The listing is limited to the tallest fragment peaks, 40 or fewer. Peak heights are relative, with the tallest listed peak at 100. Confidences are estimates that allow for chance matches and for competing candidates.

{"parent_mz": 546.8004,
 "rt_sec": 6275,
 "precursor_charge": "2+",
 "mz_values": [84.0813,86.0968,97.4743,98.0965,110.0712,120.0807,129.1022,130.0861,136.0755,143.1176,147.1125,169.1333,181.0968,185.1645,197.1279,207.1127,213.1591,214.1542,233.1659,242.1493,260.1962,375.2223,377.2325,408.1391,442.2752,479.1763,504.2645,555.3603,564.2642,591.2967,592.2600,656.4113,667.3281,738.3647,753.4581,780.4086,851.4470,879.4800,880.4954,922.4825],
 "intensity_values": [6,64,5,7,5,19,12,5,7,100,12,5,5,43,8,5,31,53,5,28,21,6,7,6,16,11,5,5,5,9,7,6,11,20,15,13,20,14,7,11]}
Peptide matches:
1) [Carbamidomethyl]-LAIFTDDIK [85%]
Modifications: carbamidomethylation on the N-terminus
Molecular formula: C50H81N11O16
Calculated monoisotopic mass: 1091.5863 Da
Explained intensity: 62%
Cleavages seen: 7 of 8
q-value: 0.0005
Species: Mus musculus
Residues whose order the peaks leave open: T5-D6
Annotation:
  143.12 a1
  86.10 imm. L/I
  214.15 a2
  242.15 b2
  260.20 y2
  738.36 y6
  851.45 y7
  120.08 imm. F
  147.11 y1
  129.10 y1-H2O
  922.48 y8
  479.18 internal FTDD
  591.30 y5
  375.22 y3
  84.08 imm. K-NH3
  130.09 y1-NH3

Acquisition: This one is from Mus musculus. The sample: genotype: wild type. enzyme=trypsin. The peptide ions were fragmented by HCD; the mass spectrometer was Q Exactive Plus.